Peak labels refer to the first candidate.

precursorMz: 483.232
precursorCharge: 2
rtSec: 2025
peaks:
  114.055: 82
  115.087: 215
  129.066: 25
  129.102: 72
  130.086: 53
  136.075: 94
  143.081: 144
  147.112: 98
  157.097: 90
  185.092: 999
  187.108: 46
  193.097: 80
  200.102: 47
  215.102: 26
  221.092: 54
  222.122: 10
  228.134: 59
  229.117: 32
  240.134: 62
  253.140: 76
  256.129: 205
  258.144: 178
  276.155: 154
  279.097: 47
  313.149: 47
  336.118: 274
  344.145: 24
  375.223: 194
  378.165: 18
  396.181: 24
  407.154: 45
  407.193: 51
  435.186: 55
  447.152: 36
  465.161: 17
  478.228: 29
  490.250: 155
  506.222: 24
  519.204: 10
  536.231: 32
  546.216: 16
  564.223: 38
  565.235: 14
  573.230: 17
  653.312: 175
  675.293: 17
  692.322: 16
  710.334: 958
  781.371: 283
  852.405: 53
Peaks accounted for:
* 114.055 = b1
* 115.087 = internal-AA-28
* 129.066 = internal-AG
* 129.102 = y1-18
* 130.086 = y1-17
* 136.075 = immonium Y
* 143.081 = internal-AA
* 147.112 = y1
* 157.097 = a2
* 185.092 = b2
* 187.108 = internal-DV-28
* 193.097 = internal-GY-28
* 200.102 = internal-AAG
* 215.102 = internal-DV
* 221.092 = internal-GY
* 228.134 = a3
* 229.117 = internal-VE
* 256.129 = b3
* 258.144 = y2-18
* 276.155 = y2
* 279.097 = internal-YD
* 313.149 = b4
* 336.118 = internal-GYD
* 344.145 = internal-DVE
* 375.223 = y3
* 378.165 = internal-YDV
* 407.154 = internal-AGYD
* 435.186 = internal-GYDV
* 490.250 = y4
* 573.230 = b6-18
* 653.312 = y5
* 692.322 = y6-18
* 710.334 = y6
* 781.371 = y7
* 852.405 = y8
Leading candidate: [Acetyl]-AAAGYDVEK (high)
Mods: acetylation on the N-terminus; Molecular formula: C42H64N10O16; Intensity explained: 92%; Precursor neutral mass: 964.449 Da

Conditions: The sample comes from Homo sapiens. Note that fragmentation was by HCD.